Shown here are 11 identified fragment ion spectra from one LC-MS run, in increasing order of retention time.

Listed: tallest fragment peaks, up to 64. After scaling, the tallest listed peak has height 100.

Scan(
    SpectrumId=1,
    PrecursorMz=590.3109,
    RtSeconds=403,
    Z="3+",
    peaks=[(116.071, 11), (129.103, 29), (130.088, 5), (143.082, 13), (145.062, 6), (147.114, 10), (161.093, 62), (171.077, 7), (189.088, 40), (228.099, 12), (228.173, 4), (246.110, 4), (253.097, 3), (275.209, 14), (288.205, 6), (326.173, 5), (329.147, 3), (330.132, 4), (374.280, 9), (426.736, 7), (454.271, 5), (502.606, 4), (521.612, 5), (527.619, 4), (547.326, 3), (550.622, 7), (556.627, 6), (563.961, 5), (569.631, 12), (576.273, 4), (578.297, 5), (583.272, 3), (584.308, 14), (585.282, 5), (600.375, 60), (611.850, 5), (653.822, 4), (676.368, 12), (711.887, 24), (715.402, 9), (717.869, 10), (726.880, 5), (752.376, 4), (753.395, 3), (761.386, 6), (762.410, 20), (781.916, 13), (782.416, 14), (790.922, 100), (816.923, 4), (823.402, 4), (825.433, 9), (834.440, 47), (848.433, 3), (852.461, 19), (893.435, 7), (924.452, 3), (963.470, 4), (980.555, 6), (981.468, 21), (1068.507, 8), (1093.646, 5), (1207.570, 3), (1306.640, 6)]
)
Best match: TSGTAEELKHDPEVKK [high]
Cleavages seen: 14 of 15 | Measured neutral mass: 1767.911 Da | Residues whose order the peaks leave open: P12-E13
Peak annotations:
129.103 → y1-H2O
130.088 → y1-NH3
145.062 → int. SG
147.114 → y1
161.093 → a2
171.077 → b2-H2O
189.088 → b2
228.099 → b3-H2O
228.173 → int. VK
246.110 → b3
253.097 → int. HD
275.209 → y2
326.173 → int. PEV
329.147 → b4-H2O
330.132 → int. AEE
374.280 → y3
426.736 → y7^2+
454.271 → int. PEVK
527.619 → y14^3+
547.326 → y9^2+
556.627 → y15^3+
576.273 → b11-H2O^2+
584.308 → precursor-H2O^3+
585.282 → b11^2+
600.375 → y5
611.850 → y10^2+
676.368 → y11^2+
711.887 → y12^2+
715.402 → y6
762.410 → y13^2+
781.916 → y14-H2O^2+
782.416 → y14-NH3^2+
790.922 → y14^2+
825.433 → y15-H2O^2+
834.440 → y15^2+
852.461 → y7
980.555 → y8
1093.646 → y9

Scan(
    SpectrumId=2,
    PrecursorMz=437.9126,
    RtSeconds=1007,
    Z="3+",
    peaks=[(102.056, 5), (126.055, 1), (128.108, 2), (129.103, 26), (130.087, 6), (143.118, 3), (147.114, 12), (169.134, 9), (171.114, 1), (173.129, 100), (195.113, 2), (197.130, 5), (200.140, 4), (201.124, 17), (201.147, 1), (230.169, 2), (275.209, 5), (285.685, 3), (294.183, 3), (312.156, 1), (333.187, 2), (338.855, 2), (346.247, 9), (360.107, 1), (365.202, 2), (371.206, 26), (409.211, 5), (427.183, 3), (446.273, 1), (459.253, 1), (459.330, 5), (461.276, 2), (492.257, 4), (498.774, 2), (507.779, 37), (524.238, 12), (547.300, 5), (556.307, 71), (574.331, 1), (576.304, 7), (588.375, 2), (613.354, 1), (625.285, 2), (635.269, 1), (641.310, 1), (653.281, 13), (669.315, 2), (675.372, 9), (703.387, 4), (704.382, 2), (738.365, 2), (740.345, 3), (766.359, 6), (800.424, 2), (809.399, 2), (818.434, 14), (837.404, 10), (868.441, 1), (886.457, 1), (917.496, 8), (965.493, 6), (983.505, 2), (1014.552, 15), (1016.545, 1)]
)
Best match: SLPPVDDELAKK [high]
Cleavages seen: 9 of 11 | Measured neutral mass: 1310.716 Da | Residues whose order the peaks leave open: S1-L2
Peak annotations:
102.056 → imm. E
129.103 → y1-H2O
130.087 → y1-NH3
147.114 → y1
169.134 → int. PV-CO
173.129 → a2
195.113 → int. PP
197.130 → int. PV
200.140 → int. AK
201.124 → b2
230.169 → y4^2+
275.209 → y2
285.685 → y5-H2O^2+
294.183 → int. PPV
312.156 → int. PVD
338.855 → y9^3+
346.247 → y3
360.107 → int. DDE
371.206 → y10^3+
409.211 → int. PPVD
427.183 → int. PVDD
459.253 → y8^2+
459.330 → y4
498.774 → y9-H2O^2+
507.779 → y9^2+
524.238 → int. PPVDD
547.300 → y10-H2O^2+
556.307 → y10^2+
588.375 → y5
653.281 → int. PPVDDE
669.315 → int. PVDDEL
800.424 → y7-H2O
818.434 → y7
917.496 → y8
1014.552 → y9

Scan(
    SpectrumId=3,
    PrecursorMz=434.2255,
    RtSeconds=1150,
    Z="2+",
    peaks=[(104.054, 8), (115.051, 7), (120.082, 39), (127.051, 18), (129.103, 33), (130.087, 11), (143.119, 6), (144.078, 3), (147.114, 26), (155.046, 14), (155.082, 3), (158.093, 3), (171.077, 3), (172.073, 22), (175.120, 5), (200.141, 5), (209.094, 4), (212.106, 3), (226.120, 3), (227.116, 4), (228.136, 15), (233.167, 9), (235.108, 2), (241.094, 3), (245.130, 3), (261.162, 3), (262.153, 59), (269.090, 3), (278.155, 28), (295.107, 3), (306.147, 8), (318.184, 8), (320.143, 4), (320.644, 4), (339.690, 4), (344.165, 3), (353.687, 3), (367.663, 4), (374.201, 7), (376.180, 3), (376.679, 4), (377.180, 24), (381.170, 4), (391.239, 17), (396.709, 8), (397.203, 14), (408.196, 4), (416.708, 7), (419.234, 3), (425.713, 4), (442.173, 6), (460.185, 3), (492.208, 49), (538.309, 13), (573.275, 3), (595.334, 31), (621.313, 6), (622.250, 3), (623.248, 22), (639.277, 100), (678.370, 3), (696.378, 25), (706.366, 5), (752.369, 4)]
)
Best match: GNTGFLMK [high]
Cleavages seen: 6 of 7 | Measured neutral mass: 866.436 Da | Residues whose order the peaks leave open: G1-N2
Peak annotations:
104.054 → imm. M
120.082 → imm. F
129.103 → y1-H2O
130.087 → y1-NH3
144.078 → a2
147.114 → y1
155.046 → b2-NH3
172.073 → b2
278.155 → y2
306.147 → int. TGF
318.184 → int. GFL
339.690 → y6-H2O^2+
391.239 → y3
396.709 → y7-H2O^2+
397.203 → y7-NH3^2+
419.234 → int. TGFL
425.713 → precursor-NH3^2+
460.185 → b5-NH3
538.309 → y4
573.275 → b6-NH3
595.334 → y5
678.370 → y6-H2O
696.378 → y6
Probable co-eluting peptide: GGLFDDSR, charge 2, m/z 433.71; its peaks: b2 115.051, y1 175.120, b3 228.136, y2 262.153, y3 377.180, y4 492.208, y5 639.277

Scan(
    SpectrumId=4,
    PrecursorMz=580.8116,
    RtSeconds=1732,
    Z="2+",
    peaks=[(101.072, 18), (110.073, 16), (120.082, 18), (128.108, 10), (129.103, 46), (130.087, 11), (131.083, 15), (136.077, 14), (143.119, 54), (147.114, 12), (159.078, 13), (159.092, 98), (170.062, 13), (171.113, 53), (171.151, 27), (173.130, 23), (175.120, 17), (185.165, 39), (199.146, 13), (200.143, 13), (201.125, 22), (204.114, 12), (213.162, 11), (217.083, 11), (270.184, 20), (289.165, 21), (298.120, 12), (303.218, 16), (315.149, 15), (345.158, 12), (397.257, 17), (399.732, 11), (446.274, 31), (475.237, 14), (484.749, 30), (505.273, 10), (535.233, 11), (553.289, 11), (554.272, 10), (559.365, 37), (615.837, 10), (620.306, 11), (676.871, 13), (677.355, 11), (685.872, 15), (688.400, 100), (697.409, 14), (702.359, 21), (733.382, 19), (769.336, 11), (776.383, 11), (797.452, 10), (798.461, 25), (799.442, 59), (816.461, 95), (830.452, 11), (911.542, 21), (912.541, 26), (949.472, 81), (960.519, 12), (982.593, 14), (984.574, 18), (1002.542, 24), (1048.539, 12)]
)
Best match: SAWQELSLAR [high]
Cleavages seen: 6 of 9 | Measured neutral mass: 1159.609 Da | Residues whose order the peaks leave open: S1-A2, S7-A9
Peak annotations:
101.072 → imm. Q
131.083 → a2
159.078 → b2
159.092 → imm. W
175.120 → y1
345.158 → b3
399.732 → y7-H2O^2+
446.274 → y4
559.365 → y5
688.400 → y6
799.442 → y7-NH3
816.461 → y7
1002.542 → y8

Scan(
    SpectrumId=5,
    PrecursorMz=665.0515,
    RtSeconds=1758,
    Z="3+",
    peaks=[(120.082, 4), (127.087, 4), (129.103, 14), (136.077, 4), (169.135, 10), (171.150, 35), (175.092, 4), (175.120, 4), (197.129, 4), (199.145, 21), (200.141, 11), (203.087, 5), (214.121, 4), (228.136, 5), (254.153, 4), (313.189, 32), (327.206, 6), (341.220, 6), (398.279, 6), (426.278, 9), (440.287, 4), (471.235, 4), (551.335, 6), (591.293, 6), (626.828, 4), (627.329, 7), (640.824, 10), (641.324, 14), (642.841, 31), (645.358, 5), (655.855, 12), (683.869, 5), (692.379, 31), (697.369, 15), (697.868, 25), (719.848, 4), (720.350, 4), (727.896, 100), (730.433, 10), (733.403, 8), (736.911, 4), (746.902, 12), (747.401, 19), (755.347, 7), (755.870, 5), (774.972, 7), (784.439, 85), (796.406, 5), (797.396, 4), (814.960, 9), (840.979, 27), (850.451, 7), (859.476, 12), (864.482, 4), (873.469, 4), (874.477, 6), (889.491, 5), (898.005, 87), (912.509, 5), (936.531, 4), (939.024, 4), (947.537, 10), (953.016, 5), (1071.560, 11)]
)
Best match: VVNLLAVGRPDEPVVYPR [high]
Cleavages seen: 11 of 17 | Measured neutral mass: 1992.133 Da | Residues whose order the peaks leave open: G8-R9, P10-D11, P13-P17
Peak annotations:
136.077 → imm. Y
169.135 → int. PV-CO
171.150 → a2
175.120 → y1
197.129 → int. PV
199.145 → b2
200.141 → int. NL-CO
214.121 → int. VN
228.136 → int. NL
313.189 → b3
327.206 → int. VNL
341.220 → int. NLL
398.279 → a4
426.278 → b4
440.287 → int. VNLL
642.841 → y11^2+
683.869 → y12-NH3^2+
692.379 → y12^2+
727.896 → y13^2+
730.433 → y6
784.439 → y14^2+
840.979 → y15^2+
859.476 → y7
889.491 → y16-NH3^2+
898.005 → y16^2+
939.024 → y17-NH3^2+
947.537 → y17^2+
1071.560 → y9

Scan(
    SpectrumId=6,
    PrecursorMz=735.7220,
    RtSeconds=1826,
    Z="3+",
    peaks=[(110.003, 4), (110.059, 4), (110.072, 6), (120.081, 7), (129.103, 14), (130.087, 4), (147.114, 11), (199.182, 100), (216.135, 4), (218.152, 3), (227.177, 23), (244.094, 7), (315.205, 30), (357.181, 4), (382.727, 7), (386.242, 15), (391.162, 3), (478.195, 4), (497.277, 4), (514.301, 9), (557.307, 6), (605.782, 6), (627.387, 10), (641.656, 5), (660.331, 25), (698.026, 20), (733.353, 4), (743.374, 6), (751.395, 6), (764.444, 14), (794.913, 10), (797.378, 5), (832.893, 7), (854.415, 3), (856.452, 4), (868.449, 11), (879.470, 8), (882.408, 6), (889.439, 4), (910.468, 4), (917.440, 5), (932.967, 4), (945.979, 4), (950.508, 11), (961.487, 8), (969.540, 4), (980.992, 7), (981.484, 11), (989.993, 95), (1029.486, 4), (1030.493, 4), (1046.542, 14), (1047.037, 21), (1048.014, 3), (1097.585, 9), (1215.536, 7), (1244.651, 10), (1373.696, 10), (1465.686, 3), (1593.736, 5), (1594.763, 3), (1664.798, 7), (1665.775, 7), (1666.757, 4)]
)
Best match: IIGGEFSKEFFADHLQAPAK [high]
Cleavages seen: 18 of 19 | Measured neutral mass: 2204.144 Da | Residues whose order the peaks leave open: none
Peak annotations:
110.072 → imm. H
120.081 → imm. F
129.103 → y1-H2O
130.087 → y1-NH3
147.114 → y1
199.182 → a2
216.135 → int. SK
218.152 → y2
227.177 → b2
244.094 → int. GGE
315.205 → y3
357.181 → int. IGGE
382.727 → y7^2+
386.242 → y4
391.162 → int. GGEF
497.277 → y5-NH3
514.301 → y5
627.387 → y6
660.331 → y18^3+
698.026 → y19^3+
751.395 → y13^2+
764.444 → y7
794.913 → y14^2+
868.449 → y15^2+
879.470 → y8
910.468 → b16^2+
932.967 → y16^2+
945.979 → b17^2+
950.508 → y9
980.992 → y18-H2O^2+
981.484 → y18-NH3^2+
989.993 → y18^2+
1046.542 → y19^2+
1047.037 → y19^2+ iso1
1097.585 → y10
1244.651 → y11
1373.696 → y12
Probable co-eluting peptide: MEELLIADPEVGR, charge 2, m/z 736.38; its peaks: y5 557.307, y7 743.374, y8 856.452, y9 969.540

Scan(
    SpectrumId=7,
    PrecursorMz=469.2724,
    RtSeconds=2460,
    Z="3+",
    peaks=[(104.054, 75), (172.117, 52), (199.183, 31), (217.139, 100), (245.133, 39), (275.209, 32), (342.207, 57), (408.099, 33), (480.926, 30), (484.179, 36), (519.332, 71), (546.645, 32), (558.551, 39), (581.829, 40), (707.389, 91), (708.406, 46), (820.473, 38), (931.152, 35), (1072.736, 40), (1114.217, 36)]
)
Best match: MLLDLLGMPFKK [fairly high]
Cleavages seen: 5 of 11 | Measured neutral mass: 1404.795 Da | Residues whose order the peaks leave open: M1-L2, L3-L5, G7-M8, P9-F10
Peak annotations:
104.054 → imm. M
217.139 → a2
245.133 → b2
275.209 → y2
342.207 → int. LLD
519.332 → y4
707.389 → y6
820.473 → y7

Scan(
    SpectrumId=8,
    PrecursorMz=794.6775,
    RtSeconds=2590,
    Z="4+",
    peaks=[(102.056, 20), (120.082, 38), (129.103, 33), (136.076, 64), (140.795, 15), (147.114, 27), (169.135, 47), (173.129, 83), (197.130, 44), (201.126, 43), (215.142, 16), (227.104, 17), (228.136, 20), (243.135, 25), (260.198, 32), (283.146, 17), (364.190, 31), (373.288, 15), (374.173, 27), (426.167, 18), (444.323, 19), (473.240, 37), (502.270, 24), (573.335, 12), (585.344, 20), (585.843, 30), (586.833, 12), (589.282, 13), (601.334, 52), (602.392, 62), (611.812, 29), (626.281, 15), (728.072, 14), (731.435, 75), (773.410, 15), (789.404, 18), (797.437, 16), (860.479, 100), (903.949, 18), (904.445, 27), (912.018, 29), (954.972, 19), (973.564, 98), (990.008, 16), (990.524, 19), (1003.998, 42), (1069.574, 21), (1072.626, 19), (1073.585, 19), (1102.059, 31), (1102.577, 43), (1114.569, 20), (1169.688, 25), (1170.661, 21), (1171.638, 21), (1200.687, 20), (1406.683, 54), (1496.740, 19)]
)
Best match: SIYFDFDKYNIKPEFVPVLEEGTAIIK [high]
Cleavages seen: 14 of 26 | Measured neutral mass: 3174.681 Da | Residues whose order the peaks leave open: S1-I2, F4-D5, F6-I11, K12-V16, G22-T23
Peak annotations:
102.056 → imm. E
120.082 → imm. F
129.103 → y1-H2O
136.076 → imm. Y
147.114 → y1
169.135 → int. VP-CO
173.129 → a2
197.130 → int. VP
201.126 → b2
215.142 → int. LE-CO
227.104 → int. PE
228.136 → int. NI
243.135 → int. LE
260.198 → y2
364.190 → b3
373.288 → y3
374.173 → int. PEF
426.167 → int. YFD
444.323 → y4
473.240 → int. PEFV
502.270 → int. KPEF
585.344 → y11^2+
602.392 → y6
626.281 → b5
731.435 → y7
860.479 → y8
973.564 → y9
1003.998 → b16^2+
1072.626 → y10
1102.059 → b18^2+
1169.688 → y11
1406.683 → b11

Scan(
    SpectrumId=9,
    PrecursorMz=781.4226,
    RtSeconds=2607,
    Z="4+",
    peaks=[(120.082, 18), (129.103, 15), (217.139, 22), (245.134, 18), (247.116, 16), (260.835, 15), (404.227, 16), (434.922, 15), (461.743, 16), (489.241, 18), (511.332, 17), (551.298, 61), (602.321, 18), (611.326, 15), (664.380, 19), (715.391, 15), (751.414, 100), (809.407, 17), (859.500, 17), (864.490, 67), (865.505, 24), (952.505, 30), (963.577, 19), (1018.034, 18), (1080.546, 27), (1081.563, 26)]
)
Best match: M[Oxidation]VELLKQPQYKPM[Oxidation]NVAEQVISLFAGTR [fairly high]
Cleavages seen: 10 of 26 | Measured neutral mass: 3121.661 Da | Residues whose order the peaks leave open: M1-V2, E3-L4, K6-V15, A16-Q18, A24-R27
Peak annotations:
120.082 → imm. F
247.116 → b2
404.227 → y4
489.241 → b4
551.298 → y5
602.321 → b5
611.326 → b15^3+
664.380 → y6
751.414 → y7
864.490 → y8
963.577 → y9
1080.546 → b18^2+

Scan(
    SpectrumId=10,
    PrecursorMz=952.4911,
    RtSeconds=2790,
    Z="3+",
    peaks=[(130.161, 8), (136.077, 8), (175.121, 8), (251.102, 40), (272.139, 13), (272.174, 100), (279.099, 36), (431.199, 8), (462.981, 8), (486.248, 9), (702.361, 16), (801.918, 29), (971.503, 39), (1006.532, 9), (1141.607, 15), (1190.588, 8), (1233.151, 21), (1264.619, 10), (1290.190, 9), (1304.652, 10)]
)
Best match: DYLGGSGLAALLYEKYGLPTAPAFDPR [fairly high]
Cleavages seen: 7 of 26 | Measured neutral mass: 2854.451 Da | Residues whose order the peaks leave open: D1-Y2, L3-K15, G17-L18, P19-A21, P22-D25
Peak annotations:
136.077 → imm. Y
175.121 → y1
251.102 → a2
272.174 → y2
279.099 → b2
431.199 → b4-H2O
486.248 → y9^2+
702.361 → y6
971.503 → y9
1141.607 → y11
1304.652 → y12

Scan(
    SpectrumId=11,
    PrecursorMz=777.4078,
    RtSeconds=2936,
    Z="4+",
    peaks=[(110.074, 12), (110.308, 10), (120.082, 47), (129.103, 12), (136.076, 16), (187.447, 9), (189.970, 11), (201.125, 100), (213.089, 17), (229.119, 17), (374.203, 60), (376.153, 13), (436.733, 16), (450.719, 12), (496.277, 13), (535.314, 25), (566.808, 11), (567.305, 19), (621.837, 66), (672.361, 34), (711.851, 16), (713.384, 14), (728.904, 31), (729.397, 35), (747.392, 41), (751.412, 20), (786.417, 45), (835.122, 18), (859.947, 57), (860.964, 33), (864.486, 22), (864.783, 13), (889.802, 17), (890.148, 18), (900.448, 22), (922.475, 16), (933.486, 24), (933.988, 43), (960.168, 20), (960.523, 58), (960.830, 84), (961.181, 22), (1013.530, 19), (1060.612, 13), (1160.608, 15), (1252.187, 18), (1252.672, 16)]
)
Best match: DIPDYPKEGILFFDITPLLGDPDGFRR [fairly high]
Cleavages seen: 10 of 26 | Measured neutral mass: 3105.602 Da | Residues whose order the peaks leave open: D1-I2, P3-Y5, P6-L11, P17-D21, P22-D23, G24-R27
Peak annotations:
120.082 → imm. F
136.076 → imm. Y
201.125 → a2
213.089 → int. PD
229.119 → b2
374.203 → y6^2+
376.153 → int. PDY
496.277 → int. PLLGD
535.314 → y4
621.837 → y11^2+
672.361 → y12^2+
728.904 → y13^2+
747.392 → y6
786.417 → y14^2+
835.122 → y22^3+
859.947 → y15^2+
933.486 → y16^2+
933.988 → y16^2+ iso1
960.168 → y25^3+
1252.187 → y22^2+

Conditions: Label-free proteomics of sulfate-reducing bacteria grown on different alcohols as electron donors, with lactate as a non-alcohol control, to identify the alcohol dehydrogenases and aldehyde oxidoreductases used. Desulfofundulus kuznetsovii TPOSR was grown on methanol, ethanol, propanediols, butanol, pentanol and heptanol, with and without cobalt and vitamin B12. Desulfofundulus australicum and Solidesulfovibrio carbinolicus were grown on methanol, ethanol and lactate, in biological triplicates. Recorded for this sample: material: cells; genotype: wild type; treatment: electron donor: ethanol; dose: 20 mM; medium: sulfate basal medium with cobalt and vitamin B12; time: mid-exponential phase. Cleaved with trypsin. Run on Orbitrap Exploris 480, fragmented with HCD.